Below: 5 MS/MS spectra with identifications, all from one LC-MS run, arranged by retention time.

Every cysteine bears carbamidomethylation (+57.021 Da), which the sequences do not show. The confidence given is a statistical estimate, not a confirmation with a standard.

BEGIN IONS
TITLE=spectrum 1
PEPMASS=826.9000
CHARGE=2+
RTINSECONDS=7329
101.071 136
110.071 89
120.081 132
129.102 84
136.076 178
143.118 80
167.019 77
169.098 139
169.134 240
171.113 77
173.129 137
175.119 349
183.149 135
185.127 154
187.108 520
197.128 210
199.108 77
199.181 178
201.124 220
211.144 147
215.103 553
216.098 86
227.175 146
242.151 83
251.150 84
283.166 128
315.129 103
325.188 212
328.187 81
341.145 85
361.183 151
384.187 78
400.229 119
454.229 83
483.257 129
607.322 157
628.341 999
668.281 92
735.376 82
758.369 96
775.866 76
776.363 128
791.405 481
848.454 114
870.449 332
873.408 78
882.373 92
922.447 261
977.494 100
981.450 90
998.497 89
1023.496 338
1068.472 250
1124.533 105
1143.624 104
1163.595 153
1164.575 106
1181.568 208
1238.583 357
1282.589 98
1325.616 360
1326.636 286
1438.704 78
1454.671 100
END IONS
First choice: N[Deamidated]VLSGGTTMYPGIADR
Confidence in the match: 99%
Competing matches: -
Calculated monoisotopic mass: 1651.7876 Da
Precursor mass error: -1.3 ppm
Observed mass: 1651.785 Da
Marked peaks: y6 (628.34); b2 (215.10); a2 (187.11); y7 (791.41); y13 (1325.62); y12 (1238.58); y1 (175.12); y9 (1023.50); y8 (922.45); int LS (201.12); y11 (1181.57); immonium Y (136.08); int IA (185.13); y3 (361.18); int LS-CO (173.13); y10 (1124.53); int GGT (216.10); int GIA (242.15); b5-H2O (454.23); b3 (328.19); int GI-CO (143.12); y14 (1438.70); int GI (171.11)

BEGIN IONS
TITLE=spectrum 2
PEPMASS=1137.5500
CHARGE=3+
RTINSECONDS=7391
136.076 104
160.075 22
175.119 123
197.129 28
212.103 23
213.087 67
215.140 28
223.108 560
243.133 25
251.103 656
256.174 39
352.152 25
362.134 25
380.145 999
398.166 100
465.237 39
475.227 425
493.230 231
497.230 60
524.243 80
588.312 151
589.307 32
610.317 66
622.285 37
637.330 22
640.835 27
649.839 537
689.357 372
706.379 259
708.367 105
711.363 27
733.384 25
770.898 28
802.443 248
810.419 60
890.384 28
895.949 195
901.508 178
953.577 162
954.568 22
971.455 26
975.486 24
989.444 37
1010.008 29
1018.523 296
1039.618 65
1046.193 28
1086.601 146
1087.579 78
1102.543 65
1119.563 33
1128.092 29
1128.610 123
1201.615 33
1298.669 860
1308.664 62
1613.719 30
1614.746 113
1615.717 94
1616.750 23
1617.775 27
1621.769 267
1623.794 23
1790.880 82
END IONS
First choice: [Acetyl]-EQEMATVASSSSLEKSYELPDGQVITIGNER
Confidence in the match: 90%
Competing matches: -
Calculated monoisotopic mass: 3409.6195 Da
Precursor mass error: +2.5 ppm
Observed mass: 3409.628 Da
Marked peaks: int SYE (380.15); y12 (1298.67); int SY (251.10); int SY-CO (223.11); y12^2 (649.84); y4 (475.23); y6 (689.36); y13^2 (706.38); y7 (802.44); int SYEL (493.23); y16^2 (895.95); y8 (901.51); y5 (588.31); y10 (1086.60); y1 (175.12); immonium Y (136.08); int PDGQ (398.17); y16 (1790.88); int PD (213.09); int PDGQVI (610.32); y11 (1201.62); int IT-H2O (197.13); int IT (215.14); y14^2 (770.90); y12-H2O^2 (640.84); int SYE-H2O (362.13); int LE (243.13)

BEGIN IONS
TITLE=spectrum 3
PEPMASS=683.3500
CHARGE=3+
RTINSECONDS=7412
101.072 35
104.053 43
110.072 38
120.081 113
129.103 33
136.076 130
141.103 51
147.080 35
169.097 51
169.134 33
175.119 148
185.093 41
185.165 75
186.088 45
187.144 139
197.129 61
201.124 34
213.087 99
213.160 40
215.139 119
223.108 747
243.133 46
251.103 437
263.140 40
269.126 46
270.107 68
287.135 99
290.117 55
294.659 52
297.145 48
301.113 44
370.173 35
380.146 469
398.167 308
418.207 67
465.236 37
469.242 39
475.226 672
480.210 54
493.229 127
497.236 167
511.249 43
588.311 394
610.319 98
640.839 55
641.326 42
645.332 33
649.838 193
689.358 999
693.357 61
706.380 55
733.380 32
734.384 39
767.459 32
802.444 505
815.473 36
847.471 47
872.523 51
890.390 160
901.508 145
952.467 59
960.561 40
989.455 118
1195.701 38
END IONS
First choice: EKSYELPDGQVITIGNER
Confidence in the match: 99%
Competing matches: -
Calculated monoisotopic mass: 2047.0222 Da
Precursor mass error: +2.9 ppm
Observed mass: 2047.028 Da
Marked peaks: y6 (689.36); int SY-CO (223.11); y4 (475.23); y7 (802.44); int SYE (380.15); int SY (251.10); y5 (588.31); int PDGQ (398.17); y12^2 (649.84); int PDGQV (497.24); y1 (175.12); y8 (901.51); int IT-CO (187.14); immonium Y (136.08); int SYEL (493.23); int IT (215.14); y2-NH3 (287.14); int PD (213.09); int PDGQVI (610.32); int VI-CO (185.17); int PDG (270.11); y3 (418.21); int IT-H2O (197.13); y12-H2O^2 (640.84); y13^2 (706.38); y5^2 (294.66); int EL (243.13); int GQ (186.09); int DGQ (301.11); y12-NH3^2 (641.33); int PD-CO (185.09); int VI (213.16); immonium Q (101.07)

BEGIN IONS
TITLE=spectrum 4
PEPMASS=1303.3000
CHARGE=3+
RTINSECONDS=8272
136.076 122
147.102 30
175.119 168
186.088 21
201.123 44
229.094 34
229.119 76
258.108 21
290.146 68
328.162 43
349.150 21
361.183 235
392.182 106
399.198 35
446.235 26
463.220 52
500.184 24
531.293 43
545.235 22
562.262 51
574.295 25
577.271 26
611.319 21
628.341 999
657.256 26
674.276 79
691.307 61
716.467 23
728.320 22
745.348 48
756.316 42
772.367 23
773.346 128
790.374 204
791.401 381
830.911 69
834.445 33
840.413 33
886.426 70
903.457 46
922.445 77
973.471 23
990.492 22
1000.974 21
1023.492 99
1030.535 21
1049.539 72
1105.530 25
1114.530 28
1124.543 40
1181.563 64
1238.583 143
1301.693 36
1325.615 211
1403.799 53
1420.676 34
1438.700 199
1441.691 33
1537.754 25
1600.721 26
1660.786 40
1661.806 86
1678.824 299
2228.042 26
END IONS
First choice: [Carbamyl]-YNSIMKCDIDIRKDLYANNVLSGGTTMYPGIADR
Confidence in the match: 90%
Competing matches: -
Calculated monoisotopic mass: 3906.8703 Da
Precursor mass error: +2.0 ppm
Observed mass: 3906.878 Da
Marked peaks: y6 (628.34); y7 (791.40); y3 (361.18); y13 (1325.62); y14 (1438.70); y1 (175.12); y12 (1238.58); immonium Y (136.08); int DLY (392.18); y9 (1023.49); y8 (922.45); int DI (229.12); y2 (290.15); y11 (1181.56); int DLYA (463.22); int SI (201.12); int NNV (328.16); y5 (531.29); y10 (1124.54); int ANNV (399.20); int NN (229.09); y21^2 (1114.53); y21-H2O^2 (1105.53); y6-NH3 (611.32); int AN (186.09); int YAN (349.15)

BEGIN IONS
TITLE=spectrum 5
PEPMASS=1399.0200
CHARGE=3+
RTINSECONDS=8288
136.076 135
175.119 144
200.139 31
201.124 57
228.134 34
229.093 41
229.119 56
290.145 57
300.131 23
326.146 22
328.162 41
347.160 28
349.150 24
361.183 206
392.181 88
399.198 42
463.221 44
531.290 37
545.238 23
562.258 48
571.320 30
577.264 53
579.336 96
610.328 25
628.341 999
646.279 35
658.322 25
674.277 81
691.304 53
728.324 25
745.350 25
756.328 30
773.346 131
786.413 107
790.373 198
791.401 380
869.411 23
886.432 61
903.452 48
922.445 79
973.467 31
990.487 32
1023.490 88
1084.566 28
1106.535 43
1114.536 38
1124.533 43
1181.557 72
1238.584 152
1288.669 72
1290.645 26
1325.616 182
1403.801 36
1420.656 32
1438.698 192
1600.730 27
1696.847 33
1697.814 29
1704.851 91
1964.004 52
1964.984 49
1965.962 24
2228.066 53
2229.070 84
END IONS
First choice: [Acetyl]-ETTFNSIMKCDVDIRKDLYANTVLSGGTTMYPGIADR
Confidence in the match: 90%
Competing matches: -
Calculated monoisotopic mass: 4194.0072 Da
Precursor mass error: +7.4 ppm
Observed mass: 4194.038 Da
Marked peaks: y6 (628.34); y7 (791.40); y3 (361.18); y14 (1438.70); y13 (1325.62); y12 (1238.58); y1 (175.12); immonium Y (136.08); y9 (1023.49); int DLY (392.18); y8 (922.45); y11 (1181.56); y2 (290.15); int SI (201.12); int DI (229.12); y18-H2O^2 (903.45); int DLYA (463.22); y10 (1124.53); y10-H2O (1106.54); y5 (531.29); y6-H2O (610.33); int FNS (349.15)

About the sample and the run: The sample analysed here came from Homo sapiens. Experimental condition: material: prostate tissue, FFPE radical prostatectomy; method: Super-SILAC spike-in standard, Q Exactive; extract: whole cell protein extract, FASP digest, SAX fractionation. How were the ions fragmented? By HCD.